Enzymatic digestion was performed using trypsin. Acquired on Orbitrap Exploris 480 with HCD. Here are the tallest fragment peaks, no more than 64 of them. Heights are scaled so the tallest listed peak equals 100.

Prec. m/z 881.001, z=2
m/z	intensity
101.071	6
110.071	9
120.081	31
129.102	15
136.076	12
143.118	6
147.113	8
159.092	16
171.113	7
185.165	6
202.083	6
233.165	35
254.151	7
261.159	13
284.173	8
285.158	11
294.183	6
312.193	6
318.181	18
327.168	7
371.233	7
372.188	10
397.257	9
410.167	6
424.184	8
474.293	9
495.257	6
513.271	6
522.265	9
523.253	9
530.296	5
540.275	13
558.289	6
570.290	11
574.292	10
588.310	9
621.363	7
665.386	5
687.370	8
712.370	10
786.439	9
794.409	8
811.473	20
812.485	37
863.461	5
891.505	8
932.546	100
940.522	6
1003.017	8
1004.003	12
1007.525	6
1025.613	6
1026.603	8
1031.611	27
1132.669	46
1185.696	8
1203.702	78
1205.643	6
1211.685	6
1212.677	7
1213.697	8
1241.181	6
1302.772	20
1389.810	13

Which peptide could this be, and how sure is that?
LGNSSVATVPTLFDLVK
Certainty: 0.90

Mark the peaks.
932.546	y8
1203.702	y11
1132.669	y10
233.165	internal LF-CO
120.081	imm. F
1031.611	y9
1302.772	y12
129.102	y1-H2O
261.159	internal LF
1389.810	y13
540.275	b6-H2O
285.158	b3
372.188	b4
712.370	b8-H2O
574.292	internal PTLFD
474.293	y4
147.113	y1
687.370	internal PTLFDL
1185.696	y11-H2O
621.363	y5
171.113	b2
371.233	internal VATV
143.118	a2
202.083	internal NS
312.193	internal PTL
558.289	b6
294.183	internal PTL-H2O
530.296	a6

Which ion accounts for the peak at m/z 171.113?
m/z 171.113 is assigned as b2, that is, the first 2 residues (LG), charge 1+.

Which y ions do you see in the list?
y1, y4, y5, y8, y9, y10, y11, y12 and y13.

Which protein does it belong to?
Beta-ketoacyl-acyl-carrier-protein synthase III (Celly_2083, F0REC9, Cellulophaga lytica), residues 303 to 319.